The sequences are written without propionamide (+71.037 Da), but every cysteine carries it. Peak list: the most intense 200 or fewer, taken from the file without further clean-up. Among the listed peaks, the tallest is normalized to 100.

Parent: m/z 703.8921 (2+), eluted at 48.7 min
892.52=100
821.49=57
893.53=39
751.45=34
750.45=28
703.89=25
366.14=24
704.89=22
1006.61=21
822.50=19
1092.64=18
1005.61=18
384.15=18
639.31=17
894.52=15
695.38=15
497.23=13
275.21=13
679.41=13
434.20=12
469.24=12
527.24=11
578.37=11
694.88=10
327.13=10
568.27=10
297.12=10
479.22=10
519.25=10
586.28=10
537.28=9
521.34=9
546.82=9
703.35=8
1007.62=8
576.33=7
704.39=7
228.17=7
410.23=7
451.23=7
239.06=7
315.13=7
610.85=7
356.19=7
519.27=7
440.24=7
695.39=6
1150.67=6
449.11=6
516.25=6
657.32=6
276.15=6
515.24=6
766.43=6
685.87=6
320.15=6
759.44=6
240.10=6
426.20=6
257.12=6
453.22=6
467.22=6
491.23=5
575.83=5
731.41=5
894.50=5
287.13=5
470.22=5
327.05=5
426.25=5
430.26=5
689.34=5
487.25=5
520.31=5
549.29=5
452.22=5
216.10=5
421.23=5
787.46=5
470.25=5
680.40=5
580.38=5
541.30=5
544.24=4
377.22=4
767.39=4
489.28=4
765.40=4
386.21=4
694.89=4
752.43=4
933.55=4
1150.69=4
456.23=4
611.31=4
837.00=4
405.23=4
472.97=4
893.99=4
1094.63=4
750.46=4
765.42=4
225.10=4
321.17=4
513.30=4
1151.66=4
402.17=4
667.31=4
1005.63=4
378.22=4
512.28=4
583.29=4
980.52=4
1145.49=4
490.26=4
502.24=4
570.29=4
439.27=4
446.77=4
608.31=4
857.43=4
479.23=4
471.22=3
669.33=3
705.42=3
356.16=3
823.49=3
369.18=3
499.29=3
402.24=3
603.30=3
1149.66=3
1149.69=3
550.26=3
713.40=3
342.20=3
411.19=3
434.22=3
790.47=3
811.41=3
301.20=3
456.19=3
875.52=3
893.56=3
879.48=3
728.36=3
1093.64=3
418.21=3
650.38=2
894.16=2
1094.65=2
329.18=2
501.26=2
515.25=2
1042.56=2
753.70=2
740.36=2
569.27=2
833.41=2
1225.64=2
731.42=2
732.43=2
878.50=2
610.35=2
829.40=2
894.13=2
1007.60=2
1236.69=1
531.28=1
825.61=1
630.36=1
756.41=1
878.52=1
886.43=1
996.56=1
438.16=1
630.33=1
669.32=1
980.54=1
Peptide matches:
* EGAGSIAAATGFVKK (99%)
Modifications: none
Chemical formula: C62H103N17O20
Precursor mass error: +9.3 ppm
Backbone bonds with an ion: 11 of 14
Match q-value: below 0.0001
Protein match: Alpha-synuclein (SNCA, P37840)
Measured neutral mass: 1405.770 Da
Cleavage: one end was not made by the enzyme
Order not fixed by the main ion series: E1-G2, F12-V13
Assignments: 275.21 is y2 +KK; 521.34 is y4 +FV; 578.37 is y5 +G; 679.41 is y6 +T; 750.45 is y7 +A; 821.49 is y8 +A; 892.52 is y9 +A; 446.77 is y9++; 1005.61 is y10 +I; 1092.64 is y11 +S; 546.82 is y11++; 1149.66 is y12 +G; 610.85 is y13++ +A; 315.13 is b4; 515.24 is b6 +SI; 586.28 is b7 +A; 657.32 is b8 +A; 728.36 is b9 +A; 829.40 is b10 +T; 886.43 is b11 +G; 732.43 is y7-H2O; 402.24 is y8-H2O++; 630.36 is y14-H2O++; 240.10 is b3-H2O; 297.12 is b4-H2O; 384.15 is b5-H2O; 497.23 is b6-H2O; 568.27 is b7-H2O; 639.31 is b8-H2O; 287.13 is a4; 487.25 is a6; 694.88 is prec-H2O++; 695.38 is prec-NH3++; 703.89 is prec++; 216.10 is int. AGS; 228.17 is int. VK; 329.18 is int. AGSI; 569.27 is b7-H2O isotope; 704.39 is prec++ isotope; 822.50 is y8 isotope; 823.49 is y8 2nd isotope; 893.53 is y9 isotope; 1006.61 is y10 isotope; 1007.62 is y10 2nd isotope; 1093.64 is y11 isotope

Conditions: The specimen is from Homo sapiens. Sample conditions: material: cerebral cortex; clinical group: chronic traumatic encephalopathy; extract: sarkosyl-insoluble fraction. Proteins were proteolysed with trypsin. Source instrument: timsTOF Pro.